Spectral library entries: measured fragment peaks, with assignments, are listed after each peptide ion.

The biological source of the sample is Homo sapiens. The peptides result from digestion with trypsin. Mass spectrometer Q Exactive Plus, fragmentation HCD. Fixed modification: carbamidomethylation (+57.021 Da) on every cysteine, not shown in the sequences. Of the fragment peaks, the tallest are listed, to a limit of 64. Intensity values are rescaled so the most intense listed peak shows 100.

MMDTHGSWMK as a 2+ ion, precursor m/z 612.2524
101.071 (20.7%)  102.055 (22.4%)  104.053 (81.1%)(M immonium)  110.071 (48.7%)(H immonium)  120.081 (9.9%)
129.102 (100.0%)(y1-18)  130.065 (10.9%)  130.086 (61.1%)(y1-17)  136.076 (49.0%)  140.070 (17.2%)
141.102 (16.2%)  142.068 (23.7%)  147.112 (95.8%)(y1)  155.081 (21.6%)  159.076 (17.9%)
159.091 (33.3%)(W immonium)  171.076 (23.6%)  171.113 (23.5%)  173.128 (10.4%)  175.119 (31.2%)
185.092 (24.0%)  187.090 (70.8%)  199.108 (21.5%)  200.102 (19.8%)  203.102 (68.8%)
213.087 (21.9%)  230.150 (8.9%)  231.097 (54.8%)  235.092 (52.4%)(a2)  240.097 (28.6%)
248.160 (38.7%)  260.196 (10.0%)  263.087 (10.0%)(b2)  270.143 (10.7%)  278.153 (23.3%)(y2)
284.124 (94.1%)  297.155 (10.5%)  358.207 (25.8%)  359.192 (21.6%)  376.218 (17.2%)
385.150 (18.2%)  450.232 (9.2%)  481.213 (18.3%)(y8^2)  518.753 (50.9%)  537.261 (22.8%)
539.281 (40.1%)  546.733 (29.8%)(y9^2)  547.304 (9.3%)  561.276 (20.0%)  608.286 (37.5%)(y5)
638.309 (36.9%)  725.358 (28.1%)  745.345 (29.5%)(y6)  812.388 (42.3%)  825.397 (25.2%)
846.385 (27.7%)(y7)  923.418 (34.5%)  941.442 (32.7%)  946.361 (22.4%)(b8)  961.417 (55.2%)(y8)
994.457 (40.8%)  1024.492 (24.8%)  1092.455 (20.4%)(y9)  1123.495 (27.6%)
Confidence: almost certain, 99%

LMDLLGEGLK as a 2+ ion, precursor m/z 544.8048
101.071 (8.9%)  102.056 (9.8%)(E immonium)  104.053 (10.2%)(M immonium)  110.071 (36.2%)  120.081 (100.0%)
129.102 (31.5%)(y1-18)  130.086 (20.8%)(y1-17)  131.082 (24.3%)  136.075 (41.2%)  141.066 (5.8%)
143.118 (21.1%)  147.113 (45.2%)(y1)  155.081 (6.9%)  157.133 (18.0%)  159.076 (54.8%)
159.090 (11.4%)  169.133 (83.9%)  173.129 (6.2%)  175.119 (20.2%)  183.113 (6.7%)
186.087 (6.4%)  186.122 (7.4%)  187.071 (26.2%)  197.128 (7.0%)  199.180 (25.6%)
201.087 (10.1%)  201.124 (73.2%)  215.141 (6.0%)  217.137 (59.7%)(a2)  227.103 (8.6%)
227.175 (10.3%)  228.134 (21.0%)  229.118 (45.1%)  233.164 (19.7%)  243.134 (6.2%)
244.092 (7.7%)(GEG internal)  245.131 (6.2%)(b2)  251.151 (5.8%)  254.153 (5.9%)  260.196 (9.6%)(y2)
261.156 (6.0%)  272.159 (6.7%)  302.148 (6.6%)  317.217 (7.7%)(y3)  356.147 (5.5%)
360.157 (27.3%)(b3)  432.280 (10.1%)  503.281 (29.8%)(y5)  511.252 (8.2%)  561.325 (9.1%)
588.284 (5.3%)  598.369 (6.7%)  599.372 (7.8%)  616.364 (20.0%)(y6)  674.406 (20.8%)
703.311 (11.0%)  729.451 (16.2%)(y7)  788.453 (50.7%)  816.391 (6.8%)  844.479 (50.5%)(y8)
859.481 (18.8%)  901.541 (6.1%)  975.507 (8.1%)(y9)  1077.246 (6.2%)
Confidence: almost certain, 99%

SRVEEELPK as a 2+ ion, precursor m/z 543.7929
101.072 (34.5%)  102.056 (4.8%)(E immonium)  110.071 (20.8%)  118.629 (3.2%)  120.081 (7.0%)
129.066 (3.8%)  129.102 (54.1%)(y1-18)  130.050 (3.8%)  130.086 (13.8%)(y1-17)  136.075 (27.5%)
143.081 (4.0%)  143.118 (14.8%)  147.113 (38.8%)(y1)  169.061 (4.1%)  171.075 (4.6%)
171.113 (16.5%)  173.128 (20.4%)  175.119 (16.2%)  185.092 (4.3%)  187.071 (5.3%)
192.102 (6.0%)  199.180 (26.4%)  215.139 (4.8%)  216.115 (4.4%)  226.154 (28.9%)(y2-18)
227.115 (4.2%)(b2-17)  227.175 (5.5%)  243.111 (4.1%)  243.136 (3.6%)  244.140 (13.3%)(b2)
244.165 (100.0%)(y2)  261.155 (20.0%)  298.104 (6.2%)  299.170 (3.3%)  301.157 (5.5%)
316.112 (4.1%)  317.118 (5.4%)  365.669 (5.4%)(b6^2)  449.734 (13.9%)  458.234 (8.1%)
477.229 (13.5%)  491.785 (14.3%)  534.296 (5.9%)  601.297 (13.0%)(b5)  730.336 (69.0%)(b6)
745.395 (4.6%)  756.396 (5.5%)  773.344 (5.4%)  788.411 (20.4%)  815.426 (25.0%)(a7)
816.414 (4.5%)  843.422 (64.6%)(b7)  844.414 (20.5%)  859.431 (5.2%)  885.457 (5.6%)
1042.274 (4.6%)
Confidence: almost certain, 98%